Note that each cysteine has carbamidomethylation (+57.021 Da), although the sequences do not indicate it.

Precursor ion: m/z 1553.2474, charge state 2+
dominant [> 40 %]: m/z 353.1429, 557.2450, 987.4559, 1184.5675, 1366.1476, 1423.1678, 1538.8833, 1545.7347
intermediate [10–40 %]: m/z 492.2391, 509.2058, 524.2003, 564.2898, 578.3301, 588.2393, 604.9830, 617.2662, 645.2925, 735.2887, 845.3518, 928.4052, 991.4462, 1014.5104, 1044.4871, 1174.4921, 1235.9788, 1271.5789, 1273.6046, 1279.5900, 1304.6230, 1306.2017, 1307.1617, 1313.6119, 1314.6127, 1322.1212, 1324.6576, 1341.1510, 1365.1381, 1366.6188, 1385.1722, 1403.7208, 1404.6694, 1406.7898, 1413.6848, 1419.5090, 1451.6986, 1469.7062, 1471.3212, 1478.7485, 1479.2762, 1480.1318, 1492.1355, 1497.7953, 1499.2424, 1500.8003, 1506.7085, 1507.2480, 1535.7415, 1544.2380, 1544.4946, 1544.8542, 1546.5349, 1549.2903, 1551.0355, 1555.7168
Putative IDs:
#1 LADQCTGLQGFLVFHSFGGGTGSGFTSLLM (probable)
PTMs: only the fixed ones
Formula: C139H209N35O42S2
Theoretical neutral mass: 3104.4736 Da
Precursor error: +2.1 ppm
Matched intensity: 23%
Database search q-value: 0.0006
Termini: one end was not made by the enzyme
Order not shown by the fragments: L1-C5, T6-Q9, F11-L12, H15-F17, G18-F25, S27-M30
Fragment assignments: 1184.5675 [y(13)] | 1555.7168 [y(16)] | 588.2393 [b(5)] | 987.4559 [b(9)] | 1044.4871 [b(10)] | 1304.6230 [b(12)] | 1403.7208 [b(13)] | 1271.5789 [b(25)++] | 1322.1212 [b(26)++] | 1313.6119 [y(14)-H2O] | 1413.6848 [b(28)-NH3++] | 1469.7062 [b(29)-H2O++] | 1544.2380 [prec-H2O++] | 1314.6127 [y(14)-H2O isotope]

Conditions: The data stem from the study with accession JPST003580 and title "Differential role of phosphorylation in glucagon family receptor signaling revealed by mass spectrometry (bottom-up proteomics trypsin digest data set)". The sample analysed here came from Homo sapiens. Experimental condition: strain: FreeStyle 293-F; material: cells; treatment: biotinylated GCGR antagonist; dose: 1 µM; time: 10 min. Enzyme used for proteolysis: trypsin.